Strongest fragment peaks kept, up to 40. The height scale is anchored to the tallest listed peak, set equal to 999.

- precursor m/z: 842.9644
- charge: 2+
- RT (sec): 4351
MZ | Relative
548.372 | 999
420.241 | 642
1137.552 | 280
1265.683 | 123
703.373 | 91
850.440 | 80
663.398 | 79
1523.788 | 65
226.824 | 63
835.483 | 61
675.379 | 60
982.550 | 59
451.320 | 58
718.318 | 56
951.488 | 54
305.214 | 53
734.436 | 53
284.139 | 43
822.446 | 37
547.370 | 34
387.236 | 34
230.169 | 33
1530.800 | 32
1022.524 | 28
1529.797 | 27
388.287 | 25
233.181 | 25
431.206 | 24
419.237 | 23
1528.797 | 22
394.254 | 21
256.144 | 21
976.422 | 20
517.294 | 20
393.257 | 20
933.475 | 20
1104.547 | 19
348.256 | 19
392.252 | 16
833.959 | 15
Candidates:
1. [TMTpro]-DPWFTADPK[TMTpro] (very strong, 99%)
Formula: C67[13C]14H119N13[15N]4O21 | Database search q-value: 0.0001 | Source protein: ABC transporter, substrate binding protein (appA, Q6ML31) | Position in protein: 353-361 | Organism: Bdellovibrio bacteriovorus
Peak assignments: 256.144 (PW-CO internal); 284.139 (PW internal); 305.214 (tag ion); 420.241 (b1+); 431.206 (PWF internal); 451.320 (y1+); 517.294 (b2+); 548.372 (y2+); 663.398 (y3+); 675.379 (a3+); 703.373 (b3+); 718.318 (PWFTAD internal); 734.436 (y4+); 822.446 (a4+); 833.959 (p-H2O++); 835.483 (y5+); 850.440 (b4+); 933.475 (b5-H2O+); 951.488 (b5+); 982.550 (y6+); 1022.524 (b6+); 1137.552 (b7+); 1265.683 (y8+)

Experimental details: Sample: Bdellovibrio bacteriovorus HD100. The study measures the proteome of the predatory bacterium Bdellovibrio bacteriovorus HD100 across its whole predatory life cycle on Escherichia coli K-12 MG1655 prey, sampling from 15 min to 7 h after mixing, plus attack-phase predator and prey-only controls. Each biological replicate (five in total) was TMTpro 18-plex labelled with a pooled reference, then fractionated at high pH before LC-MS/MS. Sample details: strain: HD100 and K-12 MG1655; material: cell pellet; genotype: wild type; medium: Ca/HEPES buffer. Digest: trypsin. Spectrometer: Orbitrap Fusion Lumos.